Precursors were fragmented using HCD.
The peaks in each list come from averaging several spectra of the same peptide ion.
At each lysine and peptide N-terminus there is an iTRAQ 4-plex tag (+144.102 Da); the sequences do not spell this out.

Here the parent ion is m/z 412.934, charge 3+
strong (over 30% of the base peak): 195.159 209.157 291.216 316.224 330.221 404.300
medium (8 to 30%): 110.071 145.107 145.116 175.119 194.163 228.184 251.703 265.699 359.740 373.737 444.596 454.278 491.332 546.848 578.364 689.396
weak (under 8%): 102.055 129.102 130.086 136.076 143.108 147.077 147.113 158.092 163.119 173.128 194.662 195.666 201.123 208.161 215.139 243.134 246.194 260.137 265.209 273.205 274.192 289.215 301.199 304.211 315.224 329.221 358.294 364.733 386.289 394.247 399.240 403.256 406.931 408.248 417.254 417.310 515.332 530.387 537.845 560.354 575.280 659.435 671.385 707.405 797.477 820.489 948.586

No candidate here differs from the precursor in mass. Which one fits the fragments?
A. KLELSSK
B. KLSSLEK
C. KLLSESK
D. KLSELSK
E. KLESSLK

Final answer: E, KLESSLK. Matched b and y ions by option: 10 for A, 7 for B, 7 for C, 9 for D and 14 for E.

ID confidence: almost certain
Explained peaks:
* 291.216 = y1
* 330.221 = b3²⁺
* 209.157 = b1²⁺
* 404.300 = y2
* 578.364 = y4
* 145.107 = whole tag
* 491.332 = y3
* 265.699 = b2²⁺
* 373.737 = b4²⁺
* 689.396 = y5-H2O
* 364.733 = b4-H2O²⁺
* 408.248 = b5-H2O²⁺
* 173.128 = internal SL-CO
* 707.405 = y5
* 820.489 = y6
* 386.289 = y2-H2O
* 417.310 = b1
* 102.055 = imm(E)
* 417.254 = b5²⁺
* 659.435 = b3
* 406.931 = precursor-H2O³⁺
* 273.205 = y1-H2O
* 243.134 = internal LE
* 215.139 = internal LE-CO
* 560.354 = y4-H2O
* 201.123 = internal SL
* 530.387 = b2
* 274.192 = y1-NH3